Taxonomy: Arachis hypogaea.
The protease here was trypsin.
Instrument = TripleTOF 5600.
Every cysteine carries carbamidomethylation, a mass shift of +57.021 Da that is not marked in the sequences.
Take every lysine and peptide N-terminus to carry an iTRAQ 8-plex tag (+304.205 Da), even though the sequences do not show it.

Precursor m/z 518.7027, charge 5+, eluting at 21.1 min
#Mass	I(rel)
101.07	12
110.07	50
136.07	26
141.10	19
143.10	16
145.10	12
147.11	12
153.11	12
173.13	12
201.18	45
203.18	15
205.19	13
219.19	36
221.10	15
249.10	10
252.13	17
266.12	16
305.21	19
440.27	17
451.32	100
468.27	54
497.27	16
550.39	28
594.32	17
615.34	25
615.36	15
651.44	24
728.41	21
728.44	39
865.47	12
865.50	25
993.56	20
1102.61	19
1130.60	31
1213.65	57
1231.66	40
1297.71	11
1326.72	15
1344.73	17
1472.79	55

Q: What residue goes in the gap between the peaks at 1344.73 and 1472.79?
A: Gap of 128.06 observed, consistent with residue mass 128.06 for glutamine (Q).

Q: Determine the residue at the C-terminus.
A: Lysine, i.e. K.

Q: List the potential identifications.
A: YFLHQHTIQLGQPATVK
Probability: 99%

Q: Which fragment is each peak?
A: imm(H) 110.07; imm(Y) 136.07; internal-HQ 266.12; a1 440.27; y1 451.32; b1 468.27; b5(2+) 497.27; y2 550.39; b2 615.34; y3 651.44; b3 728.44; b4 865.50; b5 993.56; a6 1102.61; b6 1130.60; b7-H2O 1213.65; b7 1231.66; b8-H2O 1326.72; b8 1344.73; b9 1472.79

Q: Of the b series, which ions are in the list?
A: b1, b2, b3, b4, b5, b6, b7, b8 and b9.